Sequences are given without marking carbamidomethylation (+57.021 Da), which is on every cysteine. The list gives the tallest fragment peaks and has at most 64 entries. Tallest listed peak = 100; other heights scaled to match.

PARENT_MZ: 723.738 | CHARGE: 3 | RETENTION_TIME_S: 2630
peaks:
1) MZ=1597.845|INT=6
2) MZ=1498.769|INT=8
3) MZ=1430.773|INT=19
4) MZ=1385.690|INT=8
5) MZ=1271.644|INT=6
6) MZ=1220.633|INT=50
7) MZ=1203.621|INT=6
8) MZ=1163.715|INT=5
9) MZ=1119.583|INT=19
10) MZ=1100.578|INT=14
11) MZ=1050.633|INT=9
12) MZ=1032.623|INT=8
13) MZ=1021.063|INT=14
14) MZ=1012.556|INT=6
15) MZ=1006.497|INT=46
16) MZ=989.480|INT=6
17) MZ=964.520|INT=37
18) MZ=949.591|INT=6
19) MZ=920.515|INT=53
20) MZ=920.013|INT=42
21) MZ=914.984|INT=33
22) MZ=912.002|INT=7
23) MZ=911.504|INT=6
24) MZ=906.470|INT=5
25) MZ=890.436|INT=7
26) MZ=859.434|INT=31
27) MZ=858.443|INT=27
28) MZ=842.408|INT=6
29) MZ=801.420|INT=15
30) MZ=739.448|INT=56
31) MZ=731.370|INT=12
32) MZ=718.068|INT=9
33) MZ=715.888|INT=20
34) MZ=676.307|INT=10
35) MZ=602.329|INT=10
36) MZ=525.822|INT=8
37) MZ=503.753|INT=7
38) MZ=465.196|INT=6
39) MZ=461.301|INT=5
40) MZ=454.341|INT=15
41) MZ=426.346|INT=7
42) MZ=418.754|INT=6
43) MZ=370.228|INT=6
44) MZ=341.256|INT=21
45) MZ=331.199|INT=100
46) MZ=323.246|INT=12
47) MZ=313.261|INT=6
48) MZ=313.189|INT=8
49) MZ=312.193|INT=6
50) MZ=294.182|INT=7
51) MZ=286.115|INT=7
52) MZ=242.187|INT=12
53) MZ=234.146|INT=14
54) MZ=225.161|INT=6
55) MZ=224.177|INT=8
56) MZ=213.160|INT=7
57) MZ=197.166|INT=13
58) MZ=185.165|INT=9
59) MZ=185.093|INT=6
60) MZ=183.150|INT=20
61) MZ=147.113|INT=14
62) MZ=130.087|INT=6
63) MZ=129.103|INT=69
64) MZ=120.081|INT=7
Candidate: KLVINGNPITIFQERDPSK
Chance of being right: 0.99
Other candidates: n/a
Formula: C97H161N27O29
Calculated monoisotopic mass: 2168.1954 Da
Matched intensity: 90%
Bond coverage: 16 of 18
Organism: Homo sapiens
Order taken from the database: G6-N7, R15-D16
Peak assignments:
ion	m/z
immonium F	120.081
y1-H2O	129.103
y1-NH3	130.087
y1	147.113
internal-PS	185.093
internal-LV-CO	185.165
internal-LV	213.160
b2-H2O	224.177
b2-NH3	225.161
y2	234.146
b2	242.187
internal-NGN	286.115
internal-PIT-H2O	294.182
internal-PIT	312.193
y3-H2O	313.189
a3	313.261
b3-H2O	323.246
y3	331.199
b3	341.256
b7++	370.228
b8++	418.754
a4	426.346
b4	454.341
y8++	503.753
b10++	525.822
y5	602.329
y12++	715.888
precursor-NH3+++	718.068
y6	731.370
b7	739.448
y14++	801.420
y7-NH3	842.408
y15++	858.443
y7	859.434
y16-NH3++	906.470
b16-NH3++	911.504
b16-NH3++ isotope	912.002
y16++	914.984
b16++	920.013
b16++ isotope	920.515
b9	949.591
y17++	964.520
y8-NH3	989.480
y8	1006.497
y18-NH3++	1012.556
y18++	1021.063
b10-H2O	1032.623
b10	1050.633
y9	1119.583
b11	1163.715
y10	1220.633
y12	1430.773

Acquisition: The biological source of the sample is Homo sapiens. Fragmentation = HCD.